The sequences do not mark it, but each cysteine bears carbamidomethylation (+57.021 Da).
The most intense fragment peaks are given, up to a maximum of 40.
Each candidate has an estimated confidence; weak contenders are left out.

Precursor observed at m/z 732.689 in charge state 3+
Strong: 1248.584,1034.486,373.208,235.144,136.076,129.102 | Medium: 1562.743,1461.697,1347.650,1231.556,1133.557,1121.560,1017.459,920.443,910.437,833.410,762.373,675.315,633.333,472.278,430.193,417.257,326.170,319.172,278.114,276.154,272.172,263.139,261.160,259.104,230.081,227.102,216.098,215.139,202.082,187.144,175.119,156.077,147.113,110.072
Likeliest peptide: VYNSGLTNVDVNSAESENKR
Confidence in the match: 99%
Modifications: none
Matched intensity: 66%
Bonds covered: 14 of 19
From protein: Mitochondrial import receptor subunit TOM40 homolog 1 (LOC118280699, A0A2H1WBQ1)
Protein's organism: Spodoptera frugiperda
Precursor neutral mass: 2195.045 Da
Annotation:
136.076 → immonium Y
175.119 → y1
187.144 → int. LT-28
202.082 → int. NS
215.139 → int. LT
216.098 → int. TN
235.144 → a2
259.104 → int. NSG
263.139 → b2
278.114 → int. YN
417.257 → y3
430.193 → int. TNVD
633.333 → y5
762.373 → y6
833.410 → y7
910.437 → y17^2
920.443 → y8
1017.459 → y9-17
1034.486 → y9
1133.557 → y10
1231.556 → y11-17
1248.584 → y11
1347.650 → y12
1461.697 → y13
1562.743 → y14

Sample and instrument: The study covers Spodoptera frugiperda and Trichoplusia ni. Experimental condition: strain: Sf21; material: cells; extract: tryptic peptides, high pH reversed-phase prefractionated; method: MaxQuant Andromeda peak list, HCD FTMS. Digested with trypsin. Fragment m/z values are singly charged equivalents where a charge could be assigned, and as recorded otherwise.